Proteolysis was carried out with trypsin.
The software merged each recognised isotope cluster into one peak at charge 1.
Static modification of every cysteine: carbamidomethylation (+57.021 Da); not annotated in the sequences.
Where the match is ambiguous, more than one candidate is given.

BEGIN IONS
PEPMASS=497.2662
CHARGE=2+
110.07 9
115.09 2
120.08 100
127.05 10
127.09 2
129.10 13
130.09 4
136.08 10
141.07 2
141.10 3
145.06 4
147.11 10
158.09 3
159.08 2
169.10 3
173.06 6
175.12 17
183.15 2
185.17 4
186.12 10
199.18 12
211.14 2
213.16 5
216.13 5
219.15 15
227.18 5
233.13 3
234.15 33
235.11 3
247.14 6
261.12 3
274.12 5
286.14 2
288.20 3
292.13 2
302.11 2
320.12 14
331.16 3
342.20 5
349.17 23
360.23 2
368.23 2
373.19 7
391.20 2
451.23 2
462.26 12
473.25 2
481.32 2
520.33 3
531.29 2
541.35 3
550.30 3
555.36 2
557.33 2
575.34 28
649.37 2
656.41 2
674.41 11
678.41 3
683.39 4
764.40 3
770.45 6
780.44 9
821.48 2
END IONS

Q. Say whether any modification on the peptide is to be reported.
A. No reportable modification.

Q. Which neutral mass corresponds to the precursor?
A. Mass (neutral) 992.518 Da, computed as (m/z − 1.00728) × 2.

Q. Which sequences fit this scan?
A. GDFVLIDSK - 99%

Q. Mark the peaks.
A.
m/z 147.11: y1
m/z 234.15: y2
m/z 349.17: y3
m/z 462.26: y4
m/z 575.34: y5
m/z 674.41: y6
m/z 821.48: y7
m/z 173.06: b2
m/z 320.12: b3
m/z 129.10: y1-18
m/z 130.09: y1-17
m/z 216.13: y2-18
m/z 331.16: y3-18
m/z 557.33: y5-18
m/z 302.11: b3-18
m/z 145.06: a2
m/z 292.13: a3
m/z 185.17: int(VL-28)
m/z 199.18: int(LI-28)
m/z 213.16: int(VL)
m/z 219.15: int(FV-28)
m/z 227.18: int(LI)
m/z 247.14: int(FV)
m/z 342.20: int(LID)
m/z 360.23: int(FVL)
m/z 120.08: imm(F)

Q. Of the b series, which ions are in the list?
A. b2 and b3.

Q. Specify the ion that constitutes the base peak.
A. The signal at m/z 120.08 corresponds to imm(F), namely the immonium ion of phenylalanine.

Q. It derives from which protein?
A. SFRICE_013857 (SFRICE_013857, A0A2H1WN87, Spodoptera frugiperda), residues 158 to 166 (not unique: other genes encoding it, 2).

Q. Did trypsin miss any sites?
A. It has none.